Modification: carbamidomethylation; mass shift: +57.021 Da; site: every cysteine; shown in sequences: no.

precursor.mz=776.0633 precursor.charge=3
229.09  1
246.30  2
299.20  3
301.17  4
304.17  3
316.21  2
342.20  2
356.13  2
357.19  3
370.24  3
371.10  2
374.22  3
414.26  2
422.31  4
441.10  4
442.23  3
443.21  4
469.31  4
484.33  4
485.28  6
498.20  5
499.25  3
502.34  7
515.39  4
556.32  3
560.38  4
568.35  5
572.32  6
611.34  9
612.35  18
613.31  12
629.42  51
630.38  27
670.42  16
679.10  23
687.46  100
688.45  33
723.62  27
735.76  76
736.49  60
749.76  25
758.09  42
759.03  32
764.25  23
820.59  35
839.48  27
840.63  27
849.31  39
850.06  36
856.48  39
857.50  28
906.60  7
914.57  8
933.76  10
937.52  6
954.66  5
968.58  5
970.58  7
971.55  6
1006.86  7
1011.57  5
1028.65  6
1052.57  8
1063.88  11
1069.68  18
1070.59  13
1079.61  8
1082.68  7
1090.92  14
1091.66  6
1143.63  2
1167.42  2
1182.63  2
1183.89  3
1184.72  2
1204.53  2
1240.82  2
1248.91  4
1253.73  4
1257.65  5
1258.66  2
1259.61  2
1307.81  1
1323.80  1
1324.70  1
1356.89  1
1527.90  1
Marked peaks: [(246.30, "y2+ +VK"), (502.34, "y4+ +QQ"), (630.38, "y5+ +Q"), (687.46, "y6+ +G"), (914.57, "y8+ +NI"), (1028.65, "y9+ +N"), (1143.63, "y10+ +N(+0.98)"), (572.32, "y10++"), (1257.65, "y11+ +N"), (679.10, "y12++ +V"), (735.76, "y13++ +N"), (1063.88, "y19++"), (856.48, "b8+"), (970.58, "b9+ +N"), (1069.68, "b10+ +V"), (764.25, "b14++"), (820.59, "b15++ +I"), (1090.92, "b20++"), (484.33, "y4-H2O+"), (1011.57, "y9-NH3+"), (611.34, "b6-H2O+"), (839.48, "b8-NH3+"), (1052.57, "b10-NH3+"), (612.35, "b6-NH3+ or y5-H2O+"), (629.42, "b6+ or y11++"), (670.42, "y6-NH3+ or y12-NH3++"), (849.31, "b16++ or y15++"), (688.45, "y6+ isotope"), (971.55, "b9+ isotope"), (1070.59, "b10+ isotope"), (1258.66, "y11+ isotope")]
Ranked matches:
- SLNSNININVNN(+0.98)NNIGQQQVK, 70%
- SLNSNININVNNN(+0.98)NIGQQQVK, 20%
- SLNSNININVN(+0.98)NNNIGQQQVK, 5%
Protein: SWI/SNF chromatin-remodeling complex subunit SWI1 (SWI1, P09547)
Neutral mass: 2325.168 Da

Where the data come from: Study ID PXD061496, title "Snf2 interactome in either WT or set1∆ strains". The biological source of the sample is Saccharomyces cerevisiae. The study asks whether the histone H3K4 methyltransferase complex SET1C/COMPASS interacts with and methylates the SWI/SNF remodeler subunit Snf2 in vivo. GFP-tagged Snf2 was affinity-purified with GFP nanobodies from wild-type and set1 deletion yeast strains (three biological replicates each, plus untagged controls), and co-purifying proteins and modifications were identified by LC-MS/MS. The sample: material: Snf2-GFP affinity purification; extract: GFP nanobody pull-down, in-gel trypsin digest. Digestion protease: trypsin. These spectra were measured on Orbitrap Fusion. Fragment tolerance: 0.5 m/z.